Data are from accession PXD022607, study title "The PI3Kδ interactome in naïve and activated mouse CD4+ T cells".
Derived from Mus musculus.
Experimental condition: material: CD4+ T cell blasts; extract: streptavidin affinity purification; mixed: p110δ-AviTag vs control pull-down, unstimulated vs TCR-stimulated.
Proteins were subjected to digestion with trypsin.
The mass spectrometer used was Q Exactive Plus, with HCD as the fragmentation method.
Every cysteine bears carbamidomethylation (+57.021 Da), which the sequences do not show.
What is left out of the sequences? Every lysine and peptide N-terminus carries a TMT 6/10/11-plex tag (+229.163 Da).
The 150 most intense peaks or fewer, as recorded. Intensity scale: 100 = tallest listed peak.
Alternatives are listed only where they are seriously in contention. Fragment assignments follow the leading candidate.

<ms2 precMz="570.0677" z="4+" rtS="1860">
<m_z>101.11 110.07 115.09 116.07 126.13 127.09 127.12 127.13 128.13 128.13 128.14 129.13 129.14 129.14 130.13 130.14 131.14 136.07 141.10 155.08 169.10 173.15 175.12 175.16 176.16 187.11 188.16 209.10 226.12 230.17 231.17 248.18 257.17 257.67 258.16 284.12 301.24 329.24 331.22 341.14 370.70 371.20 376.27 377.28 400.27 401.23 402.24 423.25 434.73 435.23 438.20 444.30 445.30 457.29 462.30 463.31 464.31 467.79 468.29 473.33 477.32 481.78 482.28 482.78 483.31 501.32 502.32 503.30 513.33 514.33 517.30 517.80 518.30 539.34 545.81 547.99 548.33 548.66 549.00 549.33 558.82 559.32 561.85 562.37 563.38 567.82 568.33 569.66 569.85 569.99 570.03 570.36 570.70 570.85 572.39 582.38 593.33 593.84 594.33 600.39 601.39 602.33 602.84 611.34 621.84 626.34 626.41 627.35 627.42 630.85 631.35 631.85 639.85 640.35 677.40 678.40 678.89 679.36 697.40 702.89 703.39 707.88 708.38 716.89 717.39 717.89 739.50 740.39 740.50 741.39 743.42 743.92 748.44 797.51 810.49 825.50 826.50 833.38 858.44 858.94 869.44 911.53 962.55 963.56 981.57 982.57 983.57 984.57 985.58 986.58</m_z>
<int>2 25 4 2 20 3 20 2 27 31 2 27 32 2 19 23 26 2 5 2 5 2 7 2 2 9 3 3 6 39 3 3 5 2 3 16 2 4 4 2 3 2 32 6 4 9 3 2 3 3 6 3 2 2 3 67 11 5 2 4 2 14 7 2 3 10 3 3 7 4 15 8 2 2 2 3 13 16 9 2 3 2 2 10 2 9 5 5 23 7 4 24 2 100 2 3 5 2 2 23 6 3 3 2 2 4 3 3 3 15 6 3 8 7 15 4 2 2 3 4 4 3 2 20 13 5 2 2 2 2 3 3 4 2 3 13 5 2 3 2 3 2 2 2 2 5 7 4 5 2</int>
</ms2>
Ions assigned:
  376.27 y1
  463.31 y2
  562.37 y3
  677.40 y4
  748.44 y5
  423.25 y6 2+
  329.24 b1
  400.27 b2
  501.32 b3
  600.39 b4
  825.50 b6
  962.55 b7
  481.78 b7 2+
  517.30 b8 2+
  567.82 b9 2+
  611.34 b10 2+
  639.85 b11 2+
  716.89 b13 2+
  858.44 b16 2+
  445.30 y2-H2O
  483.31 b3-H2O
  582.38 b4-H2O
  558.82 b9-H2O 2+
  602.33 b10-H2O 2+
  630.85 b11-H2O 2+
  679.36 b12-H2O 2+
  707.88 b13-H2O 2+
  301.24 a1
  473.33 a3
  572.39 a4
  797.51 a6
  127.09 GP-CO internal
  141.10 PA-CO internal
  155.08 GP internal
  169.10 PA internal
  187.11 VS internal
  209.10 HA internal
  226.12 PQ internal
  284.12 PAD internal
  341.14 GPAD internal
  438.20 PGPAD internal
  110.07 imm(H)
  230.17 tag ion
  126.13 tag reporter
  127.12 tag reporter
  127.13 tag reporter
  128.13 tag reporter
  128.13 tag reporter
  128.14 tag reporter
  129.13 tag reporter
  129.14 tag reporter
  129.14 tag reporter
  130.13 tag reporter
  130.14 tag reporter
  131.14 tag reporter
  231.17 tag ion iso1
  377.28 y1 iso1
  464.31 y2 iso1
  482.28 b7 2+ iso1
  482.78 b7 2+ iso2
  502.32 b3 iso1
  517.80 b8 2+ iso1
  518.30 b8 2+ iso2
  559.32 b9-H2O 2+ iso1
  563.38 y3 iso1
  568.33 b9 2+ iso1
  601.39 b4 iso1
  602.84 b10-H2O 2+ iso1
  631.35 b11-H2O 2+ iso1
  631.85 b11-H2O 2+ iso2
  640.35 b11 2+ iso1
  678.40 y4 iso1
  708.38 b13-H2O 2+ iso1
  717.39 b13 2+ iso1
  717.89 b13 2+ iso2
  826.50 b6 iso1
  858.94 b16 2+ iso1
  963.56 b7 iso1
Possible sequences:
* VATVPQHATSGPGPADVSK (prob. 99%)
Modifications: only the fixed ones; Calculated mass: 2276.2530 Da; Precursor error: -5.0 ppm; Matched intensity: 66%; From protein: Filamin-A (Flna, Q8BTM8); Residues: 2541-2559; Protein's organism: Mus musculus; Observed mass: 2276.242 Da